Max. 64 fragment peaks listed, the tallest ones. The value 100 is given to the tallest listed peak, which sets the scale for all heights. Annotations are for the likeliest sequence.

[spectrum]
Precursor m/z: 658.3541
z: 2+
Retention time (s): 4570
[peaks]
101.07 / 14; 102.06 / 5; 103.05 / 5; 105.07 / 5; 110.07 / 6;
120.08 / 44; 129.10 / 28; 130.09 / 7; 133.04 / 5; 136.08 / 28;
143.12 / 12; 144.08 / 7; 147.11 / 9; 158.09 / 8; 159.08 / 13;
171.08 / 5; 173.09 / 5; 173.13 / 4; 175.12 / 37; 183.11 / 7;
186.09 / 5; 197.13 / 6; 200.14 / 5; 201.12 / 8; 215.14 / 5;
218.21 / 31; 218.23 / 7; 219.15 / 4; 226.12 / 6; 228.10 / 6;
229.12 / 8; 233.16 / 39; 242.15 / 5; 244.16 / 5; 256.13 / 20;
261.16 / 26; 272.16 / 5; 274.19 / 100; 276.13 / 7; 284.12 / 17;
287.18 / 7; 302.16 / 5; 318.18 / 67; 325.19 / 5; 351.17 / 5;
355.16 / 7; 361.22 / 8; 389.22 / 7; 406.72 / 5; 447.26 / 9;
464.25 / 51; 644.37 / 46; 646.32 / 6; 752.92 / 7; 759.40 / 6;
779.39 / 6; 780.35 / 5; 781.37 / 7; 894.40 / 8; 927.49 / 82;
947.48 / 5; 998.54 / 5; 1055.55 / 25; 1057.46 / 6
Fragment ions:
- 175.12: y1 +R
- 644.37: y6
- 927.49: y8 +PE[Carbamidomethyl]
- 464.25: y8 2+
- 1055.55: y10 +GA
- 261.16: b2 +LF
- 318.18: b3 +G
- 389.22: b4 +A
- 158.09: y1-NH3
- 406.72: y7-H2O 2+
- 233.16: a2
- 361.22: a4
- 197.13: int. TI-H2O
- 215.14: int. TI
- 226.12: int. GAP
- 256.13: int. PE[Carbamidomethyl]-CO
- 276.13: int. FGA
- 284.12: int. PE[Carbamidomethyl]
- 355.16: int. APE[Carbamidomethyl]
- 120.08: F immonium
Matches:
1. LFGAPE[Carbamidomethyl]PSTIAR 40%
Neutral mass: 1314.694 Da

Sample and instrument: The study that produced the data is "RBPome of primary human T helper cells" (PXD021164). The sample is from Homo sapiens. The protease used was trypsin. For these measurements the instrument was Q Exactive HF and fragmentation was done by HCD.